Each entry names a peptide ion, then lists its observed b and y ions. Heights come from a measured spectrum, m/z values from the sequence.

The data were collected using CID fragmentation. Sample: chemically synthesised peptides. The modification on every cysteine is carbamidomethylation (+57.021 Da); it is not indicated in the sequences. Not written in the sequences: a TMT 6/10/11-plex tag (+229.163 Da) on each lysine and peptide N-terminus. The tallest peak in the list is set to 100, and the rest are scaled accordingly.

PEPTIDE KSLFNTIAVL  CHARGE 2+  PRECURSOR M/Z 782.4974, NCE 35
1333.8243 2% [b8]
1262.7872 2% [b7]
1149.7032 1% [b6]
1048.6555 2% [b5]
934.6126 2% [b4]
716.9500 72% [b9 2+]
674.4601 1% [b2]
667.4158 100% [b8 2+]
631.8973 59% [b7 2+]
587.4281 2% [b1]
575.3552 33% [b6 2+]
524.8314 6% [b5 2+]
231.1703 2% [y2]

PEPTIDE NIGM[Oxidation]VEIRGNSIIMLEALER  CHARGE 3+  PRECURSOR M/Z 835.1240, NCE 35
1174.6500 25% [y10]
1165.1265 12% [b19 2+]
1008.5446 25% [b16 2+]
889.4651 25% [b6]
887.4813 12% [b14 2+]
821.9611 12% [b13 2+]
807.9534 100% [y14 2+]
488.2827 12% [y4]

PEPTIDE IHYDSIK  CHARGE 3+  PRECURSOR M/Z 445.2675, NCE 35
854.4821 2% [y5]
845.4355 3% [b5]
758.4034 3% [b4]
691.4188 25% [y4]
643.3765 3% [b3]
576.3918 57% [y3]
489.3598 25% [y2]
480.3132 66% [b2]
479.7634 9% [b6 2+]
427.7447 5% [y5 2+]
423.2214 36% [b5 2+]
379.7054 100% [b4 2+]
376.2757 85% [y1]
343.2543 7% [b1]
322.1919 12% [b3 2+]
240.6602 9% [b2 2+]

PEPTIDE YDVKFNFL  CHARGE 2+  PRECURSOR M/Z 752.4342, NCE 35
1225.6981 1% [b6]
1111.6349 21% [y7]
996.6080 59% [y6]
964.5868 4% [b4]
897.5396 16% [y5]
686.8869 65% [b7 2+]
613.3527 100% [b6 2+]
607.3289 9% [b3]
556.3312 21% [b5 2+]
508.2605 72% [b2]
482.7970 20% [b4 2+]
393.2133 10% [y3]

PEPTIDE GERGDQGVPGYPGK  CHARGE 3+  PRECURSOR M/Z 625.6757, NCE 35
1345.6698 4% [b11]
1182.6064 2% [b10]
1131.6360 6% [y9]
1028.5322 27% [b8]
1003.5774 1% [y8]
929.4638 3% [b7]
872.4424 1% [b6]
847.4875 41% [y6]
750.4348 9% [y5]
744.3838 4% [b5]
730.3964 4% [y12 2+]
721.8649 1% [b12 2+]
693.4133 6% [y4]
673.3386 35% [b11 2+]
591.8069 16% [b10 2+]
563.2961 5% [b9 2+]
530.3500 100% [y3]
514.7698 45% [b8 2+]
465.2356 18% [b7 2+]
436.7248 3% [b6 2+]
433.2972 13% [y2]
424.2474 22% [y6 2+]
416.2343 3% [b2]
376.2757 9% [y1]
375.7210 1% [y5 2+]
372.6955 51% [b5 2+]
347.2103 4% [y4 2+]
287.1917 2% [b1]
265.6786 10% [y3 2+]

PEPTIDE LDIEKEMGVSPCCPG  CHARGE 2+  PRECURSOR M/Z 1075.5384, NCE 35
1817.9542 3% [b12]
1807.8226 3% [y14]
1692.7957 8% [y13]
1579.7115 3% [y12]
1560.8707 50% [b10]
1473.8387 59% [b9]
1450.6691 6% [y11]
1374.7703 14% [b8]
1317.7489 19% [b7]
1186.7084 16% [b6]
1057.6658 13% [b5]
1038.0225 4% [b14 2+]
989.4960 100% [b13 2+]
964.3685 5% [y9]
909.4807 27% [b12 2+]
833.3281 3% [y8]
829.4654 5% [b11 2+]
780.9390 36% [b10 2+]
776.3066 1% [y7]
737.4230 33% [b9 2+]
700.4079 10% [b4]
687.8888 19% [b8 2+]
677.2382 20% [y6]
659.3781 6% [b7 2+]
590.2061 25% [y5]
571.3653 5% [b3]
493.1534 2% [y4]
458.2812 20% [b2]
343.2543 2% [b1]
333.1227 6% [y3]

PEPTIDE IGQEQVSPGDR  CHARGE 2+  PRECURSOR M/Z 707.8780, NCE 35
1240.6371 100% [b10]
1125.6101 3% [b9]
1072.5018 92% [y10]
1068.5887 1% [b8]
1015.4803 9% [y9]
971.5359 100% [b7]
887.4218 19% [y8]
884.5039 69% [b6]
785.4355 47% [b5]
758.3792 46% [y7]
657.3769 60% [b4]
630.3206 19% [y6]
531.2521 36% [y5]
528.3343 23% [b3]
444.2201 45% [y4]
400.2757 14% [b2]
347.1674 1% [y3]
343.2543 30% [b1]
315.6639 20% [y6 2+]
290.1459 2% [y2]

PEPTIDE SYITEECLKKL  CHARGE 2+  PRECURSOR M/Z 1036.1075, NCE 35
1755.0127 4% [y10]
1591.9493 5% [y9]
1582.8551 8% [b9]
1478.8652 20% [y8]
1377.8176 6% [y7]
1248.7750 17% [y6]
1225.5972 6% [b8]
1119.7324 9% [y5]
1112.5132 9% [b7]
970.5601 100% [b10 2+]
959.7018 19% [y4]
952.4825 14% [b6]
878.0099 24% [y10 2+]
846.6177 22% [y3]
823.4399 20% [b5]
796.4783 6% [y9 2+]
791.9312 32% [b9 2+]
739.9363 3% [y8 2+]
694.3973 13% [b4]
689.4124 13% [y7 2+]
624.8911 4% [y6 2+]
593.3496 9% [b3]
560.3698 4% [y5 2+]
489.3598 10% [y2]
480.2656 7% [b2]
317.2022 1% [b1]

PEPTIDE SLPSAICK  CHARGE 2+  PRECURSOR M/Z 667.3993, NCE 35
1017.5964 12% [y7]
958.5229 6% [b7]
904.5123 100% [y6]
807.4596 5% [y5]
798.4922 10% [b6]
720.4276 6% [y4]
685.4082 10% [b5]
649.3904 16% [y3]
614.3711 6% [b4]
536.3064 20% [y2]
509.3018 4% [y7 2+]
452.7598 2% [y6 2+]
430.2863 41% [b2]
376.2757 12% [y1]
317.2022 31% [b1]

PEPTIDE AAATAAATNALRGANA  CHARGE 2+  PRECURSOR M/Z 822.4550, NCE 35
1369.7749 5% [b13]
1343.7026 55% [y15]
1312.7534 11% [b12]
1272.6655 47% [y14]
1201.6284 66% [y13]
1156.6523 16% [b11]
1100.5807 50% [y12]
1043.5682 3% [b10]
1029.5436 61% [y11]
972.5312 39% [b9]
958.5065 39% [y10]
887.4694 24% [y9]
858.4882 13% [b8]
786.4217 87% [y8]
777.9312 100% [b15 2+]
757.4406 16% [b7]
720.9097 21% [b14 2+]
686.4034 47% [b6]
685.3911 45% [b13 2+]
672.3787 26% [y7]
656.8804 63% [b12 2+]
636.8364 5% [y14 2+]
615.3663 37% [b5]
601.3416 3% [y6]
544.3292 42% [b4]
515.2755 5% [y11 2+]
488.2576 3% [y5]
444.2383 11% [y9 2+]
443.2816 42% [b3]
372.2444 39% [b2]
301.2073 32% [b1]

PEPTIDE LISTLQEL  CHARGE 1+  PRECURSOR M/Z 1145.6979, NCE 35
1014.6033 100% [b7]
885.5607 54% [b6]
803.4509 2% [y7]
757.5021 32% [b5]
644.4180 21% [b4]
543.3704 12% [b3]
456.3383 15% [b2]
343.2543 5% [b1]